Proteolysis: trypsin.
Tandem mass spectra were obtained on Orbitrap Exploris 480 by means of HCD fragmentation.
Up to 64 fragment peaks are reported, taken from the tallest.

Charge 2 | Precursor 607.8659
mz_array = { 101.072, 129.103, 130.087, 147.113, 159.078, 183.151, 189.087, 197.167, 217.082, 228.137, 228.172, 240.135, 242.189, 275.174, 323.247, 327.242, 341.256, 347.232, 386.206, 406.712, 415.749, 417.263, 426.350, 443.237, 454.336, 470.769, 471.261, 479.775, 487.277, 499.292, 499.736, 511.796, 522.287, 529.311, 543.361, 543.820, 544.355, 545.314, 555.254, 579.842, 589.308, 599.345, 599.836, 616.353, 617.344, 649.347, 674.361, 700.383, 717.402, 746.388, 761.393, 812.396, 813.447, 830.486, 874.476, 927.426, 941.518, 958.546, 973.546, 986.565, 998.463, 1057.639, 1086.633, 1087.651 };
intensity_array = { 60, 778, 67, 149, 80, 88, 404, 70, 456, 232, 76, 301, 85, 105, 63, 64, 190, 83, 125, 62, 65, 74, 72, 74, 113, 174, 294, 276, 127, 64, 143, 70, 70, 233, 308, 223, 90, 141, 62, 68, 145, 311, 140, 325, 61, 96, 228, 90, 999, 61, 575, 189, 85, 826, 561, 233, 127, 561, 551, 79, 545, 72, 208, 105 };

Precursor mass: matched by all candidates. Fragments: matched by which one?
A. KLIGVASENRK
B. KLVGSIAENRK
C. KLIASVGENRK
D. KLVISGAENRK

D, that is, KLVISGAENRK. Ion types: b and y; matched: 7 for A, 10 for B, 7 for C and 13 for D.

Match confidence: secure, 99%
Fragment ions: [(129.103, "y1-H2O"), (761.393, "y7"), (874.476, "y8"), (973.546, "y9"), (674.361, "y6"), (543.820, "y10^2"), (1086.633, "y10"), (341.256, "b3"), (147.113, "y1"), (487.277, "y9^2"), (454.336, "b4"), (242.189, "b2"), (417.263, "y3"), (130.087, "y1-NH3"), (323.247, "b3-H2O"), (617.344, "y5")]
Probable second peptide in the scan: GTVQLTANQRK, charge 2, m/z 608.34; its peaks: b2 159.078, b4 386.206, b5 499.292, y4 545.314, y5 616.353, y6 717.402, y7 830.486, y8 958.546